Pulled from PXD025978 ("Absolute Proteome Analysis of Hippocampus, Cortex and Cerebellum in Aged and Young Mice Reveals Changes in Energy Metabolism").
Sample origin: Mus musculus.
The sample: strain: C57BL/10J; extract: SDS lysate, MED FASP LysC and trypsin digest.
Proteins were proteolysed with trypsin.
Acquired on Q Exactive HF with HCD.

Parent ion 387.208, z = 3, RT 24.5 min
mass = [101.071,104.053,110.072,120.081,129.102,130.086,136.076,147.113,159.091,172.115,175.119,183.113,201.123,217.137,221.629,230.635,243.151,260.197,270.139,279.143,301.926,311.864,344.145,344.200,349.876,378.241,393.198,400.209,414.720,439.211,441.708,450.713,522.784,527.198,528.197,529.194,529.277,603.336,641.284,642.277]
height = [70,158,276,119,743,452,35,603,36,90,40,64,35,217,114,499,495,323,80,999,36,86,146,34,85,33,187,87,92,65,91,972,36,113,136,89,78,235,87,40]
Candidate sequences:
#1 ERRDLDDLK, secure, 99%
Elemental formula: C47H82N16O18
Theoretical neutral mass: 1158.5993 Da
Intensity explained: 60%
Bond coverage: 5 of 8
Protein match: Sodium/potassium-transporting ATPase subunit alpha-3 (Atp1a3, Q6PIC6)
Residues: 18-26
Residues whose order the peaks leave open: E1-R3, L5-D6
Matched peaks: 147.113 [y1], 260.197 [y2], 603.336 [y5], 221.629 [b3^2+], 279.143 [b4^2+], 393.198 [b6^2+], 450.713 [b7^2+], 129.102 [y1-H2O], 130.086 [y1-NH3], 270.139 [b4-H2O^2+], 441.708 [b7-H2O^2+], 344.145 [int. DLD]